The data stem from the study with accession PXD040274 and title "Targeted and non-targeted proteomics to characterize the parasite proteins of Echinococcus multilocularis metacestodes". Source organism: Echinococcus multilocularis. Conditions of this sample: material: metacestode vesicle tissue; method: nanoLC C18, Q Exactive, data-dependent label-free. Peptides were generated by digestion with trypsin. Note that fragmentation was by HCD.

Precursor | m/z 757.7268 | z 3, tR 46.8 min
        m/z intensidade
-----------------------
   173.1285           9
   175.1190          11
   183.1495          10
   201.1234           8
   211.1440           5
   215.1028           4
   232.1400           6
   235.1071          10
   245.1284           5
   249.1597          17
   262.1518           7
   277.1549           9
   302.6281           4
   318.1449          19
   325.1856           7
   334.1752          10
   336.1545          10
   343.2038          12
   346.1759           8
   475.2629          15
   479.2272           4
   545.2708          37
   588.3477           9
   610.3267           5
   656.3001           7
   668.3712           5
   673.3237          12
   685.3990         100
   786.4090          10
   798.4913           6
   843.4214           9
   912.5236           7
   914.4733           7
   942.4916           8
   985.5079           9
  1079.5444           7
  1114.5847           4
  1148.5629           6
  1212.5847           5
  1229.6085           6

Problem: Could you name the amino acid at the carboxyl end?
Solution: Arginine, symbol R.

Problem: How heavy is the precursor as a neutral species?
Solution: The value is 2270.159 Da, the product of (m/z − 1.00728) and 3.

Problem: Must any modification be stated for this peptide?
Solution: No modifications to list.

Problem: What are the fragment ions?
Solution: {"175.1190": "y1", "262.1518": "y2", "475.2629": "y4", "588.3477": "y5", "685.3990": "y6", "343.2038": "y6 2+", "798.4913": "y7", "912.5236": "y8", "1114.5847": "y10", "1229.6085": "y11", "277.1549": "b2", "610.3267": "b5", "668.3712": "y6-NH3", "1212.5847": "y11-NH3", "346.1759": "b3-H2O", "249.1597": "a2", "173.1285": "internal-LS-CO", "183.1495": "internal-LP-CO", "201.1234": "internal-LS", "211.1440": "internal-LP", "215.1028": "internal-VD", "235.1071": "internal-SF", "325.1856": "internal-NLP", "334.1752": "internal-SFV"}

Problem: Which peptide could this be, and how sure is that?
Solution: YLSFVYGIVDSDNLPLNVSR
Conf.: very strong, 99%
Alternative assignments: none in contention

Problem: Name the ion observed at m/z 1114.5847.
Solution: Ion y10 is the peak at m/z 1114.5847: the last 10 residues (SDNLPLNVSR), charge 1+.

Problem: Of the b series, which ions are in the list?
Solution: b2 and b5.